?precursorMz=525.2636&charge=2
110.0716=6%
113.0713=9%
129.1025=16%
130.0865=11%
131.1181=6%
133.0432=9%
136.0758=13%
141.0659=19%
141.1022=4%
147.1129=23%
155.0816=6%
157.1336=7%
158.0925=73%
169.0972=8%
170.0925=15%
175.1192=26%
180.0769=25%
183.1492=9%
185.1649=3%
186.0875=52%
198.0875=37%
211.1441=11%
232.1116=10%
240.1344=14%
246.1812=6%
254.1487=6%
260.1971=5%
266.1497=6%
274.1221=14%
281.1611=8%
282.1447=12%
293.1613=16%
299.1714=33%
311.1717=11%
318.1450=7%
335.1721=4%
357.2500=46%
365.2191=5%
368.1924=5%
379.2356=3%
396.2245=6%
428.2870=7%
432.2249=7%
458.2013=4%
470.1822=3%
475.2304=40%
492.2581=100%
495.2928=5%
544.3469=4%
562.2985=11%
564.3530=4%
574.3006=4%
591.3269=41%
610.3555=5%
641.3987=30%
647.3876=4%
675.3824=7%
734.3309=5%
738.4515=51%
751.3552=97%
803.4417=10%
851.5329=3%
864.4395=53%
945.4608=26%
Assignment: NALC(cam)VPGYR
Est. probability: 99%
Other candidates: none in contention
Modifications: carbamidomethylation on C4
Elemental formula: C45H72N14O13S
Calculated monoisotopic mass: 1048.5124 Da
Error: +0.2 ppm
Precursor neutral mass: 1048.513 Da
Peak annotations: 492.26 = y4+; 751.36 = y6+; 158.09 = a2+; 864.44 = y7+; 186.09 = b2+; 591.33 = y5+; 475.23 = y4-NH3+; 299.17 = b3+; 175.12 = y1+; 274.12 = int. LC(cam); 136.08 = imm Y; 282.14 = b3-NH3+; 133.04 = imm C(cam); 281.16 = b3-H2O+; 318.15 = int. PGY; 254.15 = int. VPG; 155.08 = int. PG; 734.33 = y6-NH3+; 574.30 = y5-NH3+

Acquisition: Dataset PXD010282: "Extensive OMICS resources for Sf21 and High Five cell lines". Organisms in this study: Spodoptera frugiperda and Trichoplusia ni. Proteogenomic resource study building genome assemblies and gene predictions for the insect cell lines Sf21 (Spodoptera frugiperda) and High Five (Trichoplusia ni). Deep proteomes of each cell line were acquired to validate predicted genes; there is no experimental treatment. Sample conditions: strain: Sf21; material: cells; extract: tryptic peptides, high pH reversed-phase prefractionated; method: MaxQuant Andromeda peak list, HCD FTMS. Digestion: trypsin. Multiply charged fragments may be listed at their singly charged m/z, since the data were charge-deconvoluted.